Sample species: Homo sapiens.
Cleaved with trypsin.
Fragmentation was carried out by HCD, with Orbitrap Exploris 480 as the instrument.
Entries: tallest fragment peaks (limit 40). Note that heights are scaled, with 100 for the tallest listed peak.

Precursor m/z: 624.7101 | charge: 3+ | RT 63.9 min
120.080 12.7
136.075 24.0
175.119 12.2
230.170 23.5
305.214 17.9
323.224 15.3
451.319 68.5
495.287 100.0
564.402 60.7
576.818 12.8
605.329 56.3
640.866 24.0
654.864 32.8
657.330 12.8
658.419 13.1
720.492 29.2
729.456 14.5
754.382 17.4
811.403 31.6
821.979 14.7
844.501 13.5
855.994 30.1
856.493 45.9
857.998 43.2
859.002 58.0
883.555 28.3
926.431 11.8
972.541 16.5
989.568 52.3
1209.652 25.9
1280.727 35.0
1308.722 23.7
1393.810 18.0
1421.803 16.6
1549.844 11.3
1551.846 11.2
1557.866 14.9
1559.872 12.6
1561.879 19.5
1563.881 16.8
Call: [+304.2071]-RTIAQDYGVLK[+304.2071], 99%
Formula: C72[13C]14H144N18[15N]4O23
Monoisotopic mass: 1871.1126 Da
Cleavages seen: 5 of 10
Protein's organism: Homo sapiens
Annotated peaks:
- 136.075: imm(Y)
- 305.214: tag ion
- 451.319: y1
- 495.287: b6^2+
- 564.402: y2
- 576.818: b7^2+
- 605.329: b8^2+
- 654.864: b9^2+
- 658.419: b3-NH3
- 720.492: y4
- 729.456: b4-NH3
- 883.555: y5
- 972.541: b6-NH3
- 989.568: b6
- 1209.652: b8
- 1280.727: a9
- 1308.722: b9
- 1393.810: y10-H2O
- 1421.803: b10